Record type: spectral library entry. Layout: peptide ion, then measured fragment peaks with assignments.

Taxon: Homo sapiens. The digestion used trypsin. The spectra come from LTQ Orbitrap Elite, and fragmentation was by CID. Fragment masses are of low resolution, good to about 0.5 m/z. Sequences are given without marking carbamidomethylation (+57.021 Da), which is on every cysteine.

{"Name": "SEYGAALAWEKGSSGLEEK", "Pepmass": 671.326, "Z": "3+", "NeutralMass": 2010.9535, "mz_values": [272.1, 298.2, 364.7, 365.3, 380.1, 412.4, 419.3, 427.3, 457.9, 459.1, 508.2, 541.3, 548.9, 567.6, 586.5, 599.4, 608.7, 613.3, 619.2, 621.9, 625.5, 626.8, 639.7, 641.9, 644.4, 692.3, 717.6, 735.5, 741.0, 746.5, 749.5, 752.9, 753.6, 763.7, 779.6, 781.6, 788.8, 790.5, 796.9, 802.0, 803.2, 804.1, 806.4, 811.5, 813.3, 817.1, 818.1, 818.9, 827.2, 869.4, 870.7, 882.8, 883.5, 885.1, 888.9, 890.1, 897.6, 898.6, 899.6, 910.7, 912.9, 933.6, 968.2, 973.7], "intensity_values": [19, 17, 97, 35, 28, 44, 19, 18, 42, 19, 18, 18, 24, 28, 31, 158, 49, 18, 19, 45, 28, 26, 16, 33, 33, 22, 59, 16, 20, 19, 21, 66, 65, 25, 31, 20, 55, 17, 18, 22, 16, 36, 31, 25, 17, 360, 59, 31, 39, 17, 27, 53, 44, 27, 26, 16, 17, 999, 51, 20, 26, 18, 20, 21], "label": ["", "", "", "", "b3", "", "", "", "", "", "", "", "", "", "", "y17+++", "", "", "", "", "y11++", "", "", "", "", "b7", "", "", "", "", "", "y14++", "", "", "", "", "", "", "", "", "", "", "y8", "", "", "y16++", "", "", "", "", "", "", "", "", "", "", "", "y17++", "", "", "", "", "", ""]}
Posterior probability: 99%